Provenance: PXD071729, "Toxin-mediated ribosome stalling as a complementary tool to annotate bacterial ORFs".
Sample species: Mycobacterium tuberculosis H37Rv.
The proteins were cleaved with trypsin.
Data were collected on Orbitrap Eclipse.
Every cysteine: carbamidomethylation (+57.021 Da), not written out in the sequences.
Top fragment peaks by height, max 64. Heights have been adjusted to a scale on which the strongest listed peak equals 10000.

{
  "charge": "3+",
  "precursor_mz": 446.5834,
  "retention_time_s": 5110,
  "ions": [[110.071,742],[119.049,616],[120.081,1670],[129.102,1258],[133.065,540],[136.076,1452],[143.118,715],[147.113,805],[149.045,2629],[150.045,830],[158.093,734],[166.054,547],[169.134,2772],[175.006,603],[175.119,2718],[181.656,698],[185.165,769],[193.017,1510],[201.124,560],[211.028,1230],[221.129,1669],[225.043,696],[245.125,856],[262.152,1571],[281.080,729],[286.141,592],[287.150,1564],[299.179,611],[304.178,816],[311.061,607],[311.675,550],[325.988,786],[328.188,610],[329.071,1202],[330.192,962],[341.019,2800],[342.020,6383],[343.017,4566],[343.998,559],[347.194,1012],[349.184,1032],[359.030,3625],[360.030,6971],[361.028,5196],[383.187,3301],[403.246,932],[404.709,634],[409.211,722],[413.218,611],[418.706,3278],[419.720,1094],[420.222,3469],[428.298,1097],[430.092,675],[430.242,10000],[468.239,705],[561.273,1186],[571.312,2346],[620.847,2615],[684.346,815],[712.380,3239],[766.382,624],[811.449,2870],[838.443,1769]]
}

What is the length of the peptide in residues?
Peptide length = 12 residues.

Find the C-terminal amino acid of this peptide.
R (arginine).

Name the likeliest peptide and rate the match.
PVFRPPVDPASR - 0.99

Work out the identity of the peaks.
175.119: y1; 262.152: y2; 430.242: y4; 838.443: y8; 419.720: y8++; 571.312: y10++; 620.847: y11++; 299.179: b5++; 158.093: y1-NH3; 245.125: y2-NH3; 413.218: y4-NH3; 169.134: a2; 403.246: VFR internal; 409.211: PPVD internal; 120.081: imm F

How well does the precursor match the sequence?
The error is +2.4 ppm relative to the theoretical m/z of 446.5823.